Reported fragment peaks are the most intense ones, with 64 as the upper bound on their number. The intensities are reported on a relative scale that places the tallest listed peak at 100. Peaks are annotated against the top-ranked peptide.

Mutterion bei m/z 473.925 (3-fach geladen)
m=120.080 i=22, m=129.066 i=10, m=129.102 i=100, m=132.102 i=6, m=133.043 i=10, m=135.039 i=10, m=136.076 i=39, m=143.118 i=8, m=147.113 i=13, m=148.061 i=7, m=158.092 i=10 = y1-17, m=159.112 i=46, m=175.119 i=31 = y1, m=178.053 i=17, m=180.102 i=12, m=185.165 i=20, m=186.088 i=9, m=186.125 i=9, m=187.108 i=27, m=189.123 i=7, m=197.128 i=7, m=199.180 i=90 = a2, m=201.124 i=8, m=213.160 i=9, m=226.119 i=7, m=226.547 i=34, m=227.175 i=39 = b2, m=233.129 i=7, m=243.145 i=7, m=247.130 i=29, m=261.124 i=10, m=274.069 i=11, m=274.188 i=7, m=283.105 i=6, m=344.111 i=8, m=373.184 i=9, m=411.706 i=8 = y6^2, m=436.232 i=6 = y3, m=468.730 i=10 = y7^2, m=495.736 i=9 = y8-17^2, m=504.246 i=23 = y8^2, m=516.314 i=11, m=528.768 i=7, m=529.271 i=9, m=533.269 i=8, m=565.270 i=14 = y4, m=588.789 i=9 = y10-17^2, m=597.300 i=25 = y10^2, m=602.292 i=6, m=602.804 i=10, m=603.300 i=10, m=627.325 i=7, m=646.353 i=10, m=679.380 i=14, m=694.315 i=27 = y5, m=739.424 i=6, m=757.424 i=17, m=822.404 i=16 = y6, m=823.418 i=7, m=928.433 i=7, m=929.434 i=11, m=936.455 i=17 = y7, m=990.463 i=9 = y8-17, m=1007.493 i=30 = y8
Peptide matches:
1. LISVANKEEW[+3.9949]AR	0.85
Modified residues: oxidation to kynurenine on W10
Matched intensity: 36%
Bonds covered: 8 of 11
From protein: Hydrogenase, Fe-only (Ferpe_0862, H9UBT3)
Observed mass: 1418.753 Da

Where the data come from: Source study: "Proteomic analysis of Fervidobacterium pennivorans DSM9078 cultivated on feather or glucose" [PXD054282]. Biological source: Fervidobacterium pennivorans DSM 9078. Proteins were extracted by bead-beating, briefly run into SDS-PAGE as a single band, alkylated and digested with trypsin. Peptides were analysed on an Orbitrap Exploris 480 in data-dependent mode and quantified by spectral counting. Sample conditions: strain: DSM 9078; genome: CP003260. Digestion of the proteins employed trypsin. The peptides were measured on Orbitrap Exploris 480.